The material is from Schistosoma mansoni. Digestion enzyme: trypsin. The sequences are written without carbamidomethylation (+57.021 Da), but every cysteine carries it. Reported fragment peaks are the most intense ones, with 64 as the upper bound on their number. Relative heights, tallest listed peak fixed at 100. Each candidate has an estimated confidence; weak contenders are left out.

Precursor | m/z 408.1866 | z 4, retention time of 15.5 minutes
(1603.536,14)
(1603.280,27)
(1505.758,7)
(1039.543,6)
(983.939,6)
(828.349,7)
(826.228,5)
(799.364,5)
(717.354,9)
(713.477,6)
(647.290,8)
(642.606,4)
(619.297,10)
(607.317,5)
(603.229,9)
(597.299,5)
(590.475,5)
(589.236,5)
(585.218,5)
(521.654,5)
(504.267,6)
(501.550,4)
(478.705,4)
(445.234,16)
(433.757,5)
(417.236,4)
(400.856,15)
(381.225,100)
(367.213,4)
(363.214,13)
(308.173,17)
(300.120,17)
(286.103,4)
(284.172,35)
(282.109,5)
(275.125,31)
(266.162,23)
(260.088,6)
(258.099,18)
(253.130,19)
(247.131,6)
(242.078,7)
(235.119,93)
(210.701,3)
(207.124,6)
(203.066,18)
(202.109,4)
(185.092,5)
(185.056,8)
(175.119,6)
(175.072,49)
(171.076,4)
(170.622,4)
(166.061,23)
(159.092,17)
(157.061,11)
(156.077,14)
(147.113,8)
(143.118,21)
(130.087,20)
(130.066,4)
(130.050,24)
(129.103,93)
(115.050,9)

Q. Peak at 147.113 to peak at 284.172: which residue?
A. Gap: 137.059 | Match: histidine (H) | Residue mass: 137.059

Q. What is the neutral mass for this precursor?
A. The m/z less the proton mass (1.00728), all multiplied by 4, is 1628.717 Da.

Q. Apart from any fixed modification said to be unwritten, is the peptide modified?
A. No reportable modification.

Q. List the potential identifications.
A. DSGLHHPSDSTDPHK, very strong

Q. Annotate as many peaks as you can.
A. 129.103 [y1-H2O]; 130.087 [y1-NH3]; 147.113 [y1]; 175.072 [a2]; 185.056 [b2-H2O]; 203.066 [b2]; 242.078 [b3-H2O]; 260.088 [b3]; 266.162 [y2-H2O]; 282.109 [int(PSD-H2O)]; 284.172 [y2]; 300.120 [int(PSD)]; 308.173 [int(GLH)]; 363.214 [y3-H2O]; 381.225 [y3]; 445.234 [int(GLHH)]; 597.299 [y5]; 603.229 [int(PSDSTD)]; 619.297 [a6]; 647.290 [b6]; 799.364 [y7]

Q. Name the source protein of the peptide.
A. ANK_REP_REGION domain-containing protein (A0A3Q0KJ74), residues 496 to 510.

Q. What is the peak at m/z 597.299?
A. The ion at m/z 597.299 is y5, corresponding to the last 5 residues (TDPHK), charge 1+.